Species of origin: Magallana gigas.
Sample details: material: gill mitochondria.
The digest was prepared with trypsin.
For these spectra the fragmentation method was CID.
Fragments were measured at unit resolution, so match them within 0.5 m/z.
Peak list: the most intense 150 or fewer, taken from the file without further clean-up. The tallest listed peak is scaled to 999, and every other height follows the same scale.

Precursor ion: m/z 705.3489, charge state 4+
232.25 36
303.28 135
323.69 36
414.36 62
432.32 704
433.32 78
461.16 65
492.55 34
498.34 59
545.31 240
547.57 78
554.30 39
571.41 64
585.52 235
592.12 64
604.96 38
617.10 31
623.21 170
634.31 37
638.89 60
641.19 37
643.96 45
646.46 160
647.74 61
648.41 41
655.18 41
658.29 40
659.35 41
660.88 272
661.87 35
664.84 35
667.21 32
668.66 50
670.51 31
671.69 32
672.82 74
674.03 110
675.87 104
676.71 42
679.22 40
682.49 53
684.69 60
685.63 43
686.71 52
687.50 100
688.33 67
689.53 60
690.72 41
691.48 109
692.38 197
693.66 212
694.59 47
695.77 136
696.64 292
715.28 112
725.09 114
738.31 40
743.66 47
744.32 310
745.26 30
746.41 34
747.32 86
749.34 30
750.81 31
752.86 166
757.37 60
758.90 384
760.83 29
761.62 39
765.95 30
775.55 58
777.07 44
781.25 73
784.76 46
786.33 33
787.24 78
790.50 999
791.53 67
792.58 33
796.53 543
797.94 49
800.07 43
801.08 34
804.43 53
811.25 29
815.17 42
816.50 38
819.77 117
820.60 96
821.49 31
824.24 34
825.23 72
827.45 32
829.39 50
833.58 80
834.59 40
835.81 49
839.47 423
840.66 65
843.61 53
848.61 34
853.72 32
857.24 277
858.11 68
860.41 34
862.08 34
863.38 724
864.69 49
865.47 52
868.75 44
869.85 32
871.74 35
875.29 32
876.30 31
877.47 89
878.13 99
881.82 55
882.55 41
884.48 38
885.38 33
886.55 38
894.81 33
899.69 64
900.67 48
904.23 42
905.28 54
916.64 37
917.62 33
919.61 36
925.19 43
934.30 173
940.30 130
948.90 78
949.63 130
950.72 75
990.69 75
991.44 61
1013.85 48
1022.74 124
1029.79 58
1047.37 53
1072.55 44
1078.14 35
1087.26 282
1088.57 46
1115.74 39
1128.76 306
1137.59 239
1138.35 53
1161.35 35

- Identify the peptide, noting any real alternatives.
  VLDNESYLLNM[+15.9949]PHGLPSFETIEAGR
Confidence in the match: 0.99

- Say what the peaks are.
  232.25 (y2) | 303.28 (y3) | 432.32 (y4) | 545.31 (y5) | 646.46 (y6) | 775.55 (y7) | 571.41 (b5) | 658.29 (b6) | 857.24 (b15^2) | 1022.74 (b18^2) | 1087.26 (b19^2) | 1137.59 (b20^2) | 877.47 (y16-H2O^2) | 1128.76 (b20-H2O^2) | 433.32 (y4 M+1)